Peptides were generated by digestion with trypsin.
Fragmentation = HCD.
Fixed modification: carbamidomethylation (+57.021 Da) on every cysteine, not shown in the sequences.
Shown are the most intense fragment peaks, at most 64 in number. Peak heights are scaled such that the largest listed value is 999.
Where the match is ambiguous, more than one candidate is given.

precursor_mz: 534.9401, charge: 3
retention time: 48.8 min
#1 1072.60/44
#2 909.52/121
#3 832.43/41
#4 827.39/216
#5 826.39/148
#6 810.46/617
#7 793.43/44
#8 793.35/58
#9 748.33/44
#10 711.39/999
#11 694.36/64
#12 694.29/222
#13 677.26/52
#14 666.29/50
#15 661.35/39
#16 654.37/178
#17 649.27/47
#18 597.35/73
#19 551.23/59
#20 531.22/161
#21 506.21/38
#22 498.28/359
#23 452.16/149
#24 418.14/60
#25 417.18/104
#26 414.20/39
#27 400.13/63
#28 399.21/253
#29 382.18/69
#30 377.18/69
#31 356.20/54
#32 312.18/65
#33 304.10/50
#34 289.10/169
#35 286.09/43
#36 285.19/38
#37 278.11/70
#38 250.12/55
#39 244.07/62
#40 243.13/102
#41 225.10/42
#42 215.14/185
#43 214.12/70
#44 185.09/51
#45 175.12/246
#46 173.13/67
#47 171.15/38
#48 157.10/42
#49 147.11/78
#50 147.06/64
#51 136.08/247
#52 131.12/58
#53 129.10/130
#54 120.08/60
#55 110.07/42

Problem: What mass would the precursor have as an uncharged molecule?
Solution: The m/z less the proton mass (1.00728), all multiplied by 3, is 1601.798 Da.

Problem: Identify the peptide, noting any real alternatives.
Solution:
1. (carb)-LEMNYVVGGVVSHR | 99%

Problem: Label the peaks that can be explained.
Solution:
- immonium H, 110.07
- a1, 129.10
- immonium Y, 136.08
- b1, 157.10
- y1, 175.12
- internal VGG, 214.12
- internal SH, 225.10
- internal NY-CO, 250.12
- internal NY, 278.11
- y2, 312.18
- y7++, 356.20
- internal NYV, 377.18
- y3-NH3, 382.18
- y3, 399.21
- b3, 417.18
- y4, 498.28
- b4, 531.22
- y5, 597.35
- y6, 654.37
- a5, 666.29
- b5-NH3, 677.26
- b5, 694.29
- y7-NH3, 694.36
- y7, 711.39
- b6, 793.35
- y8-NH3, 793.43
- y8, 810.46
- y9, 909.52
- y10, 1072.60